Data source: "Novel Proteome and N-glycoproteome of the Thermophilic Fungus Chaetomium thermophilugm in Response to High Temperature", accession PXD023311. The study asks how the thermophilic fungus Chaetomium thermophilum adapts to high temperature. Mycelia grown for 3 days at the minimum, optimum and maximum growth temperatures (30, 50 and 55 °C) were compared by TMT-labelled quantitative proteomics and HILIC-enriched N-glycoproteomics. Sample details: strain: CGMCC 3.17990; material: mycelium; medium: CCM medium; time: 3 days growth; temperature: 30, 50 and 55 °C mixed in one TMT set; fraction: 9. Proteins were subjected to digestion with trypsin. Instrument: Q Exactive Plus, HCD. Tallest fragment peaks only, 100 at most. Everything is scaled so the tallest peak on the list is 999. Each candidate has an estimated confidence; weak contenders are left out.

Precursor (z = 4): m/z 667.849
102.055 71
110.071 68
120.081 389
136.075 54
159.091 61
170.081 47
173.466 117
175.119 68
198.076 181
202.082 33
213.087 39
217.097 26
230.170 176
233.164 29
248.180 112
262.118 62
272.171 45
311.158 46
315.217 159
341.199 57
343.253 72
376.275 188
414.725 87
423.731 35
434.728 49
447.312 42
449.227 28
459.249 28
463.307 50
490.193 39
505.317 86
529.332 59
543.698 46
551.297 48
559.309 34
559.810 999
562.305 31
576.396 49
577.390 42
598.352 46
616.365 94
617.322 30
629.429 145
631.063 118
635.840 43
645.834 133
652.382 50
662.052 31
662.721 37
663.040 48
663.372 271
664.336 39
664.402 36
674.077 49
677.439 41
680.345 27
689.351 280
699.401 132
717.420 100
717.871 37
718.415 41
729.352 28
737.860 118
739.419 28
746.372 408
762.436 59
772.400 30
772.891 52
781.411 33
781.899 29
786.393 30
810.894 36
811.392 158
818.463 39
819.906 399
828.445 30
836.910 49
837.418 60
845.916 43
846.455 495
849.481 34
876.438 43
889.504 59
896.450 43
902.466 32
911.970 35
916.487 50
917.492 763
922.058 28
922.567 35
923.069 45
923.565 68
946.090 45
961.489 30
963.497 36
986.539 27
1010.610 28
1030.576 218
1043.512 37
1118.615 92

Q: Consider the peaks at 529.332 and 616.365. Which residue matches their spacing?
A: Spacing 87.033 -> serine (S), residue mass 87.032.

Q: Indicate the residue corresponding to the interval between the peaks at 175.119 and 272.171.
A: Measured gap 97.052 versus residue mass 97.053: a match to proline (P).

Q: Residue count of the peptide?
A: It has 19 residues.

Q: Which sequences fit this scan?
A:
#1 [TMT6plex]-IWSTEAIFNSGDPNYDK[TMT6plex]PR | 99%

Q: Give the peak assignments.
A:
m/z 175.119: y1
m/z 272.171: y2
m/z 629.429: y3
m/z 315.217: y3^2
m/z 1118.615: y7
m/z 559.810: y7^2
m/z 617.322: y8^2
m/z 645.834: y9^2
m/z 689.351: y10^2
m/z 746.372: y11^2
m/z 819.906: y12^2
m/z 911.970: y14^2
m/z 343.253: b1
m/z 529.332: b2
m/z 616.365: b3
m/z 846.455: b5
m/z 917.492: b6
m/z 1030.576: b7
m/z 889.504: y5-H2O
m/z 551.297: y7-NH3^2
m/z 680.345: y10-H2O^2
m/z 737.860: y11-NH3^2
m/z 810.894: y12-H2O^2
m/z 811.392: y12-NH3^2
m/z 598.352: b3-H2O
m/z 699.401: b4-H2O
m/z 828.445: b5-H2O
m/z 818.463: a5
m/z 202.082: internal NS
m/z 213.087: internal DP
m/z 262.118: internal FN
m/z 490.193: internal DPNY
m/z 102.055: imm(E)
m/z 120.081: imm(F)
m/z 136.075: imm(Y)
m/z 159.091: imm(W)
m/z 230.170: whole tag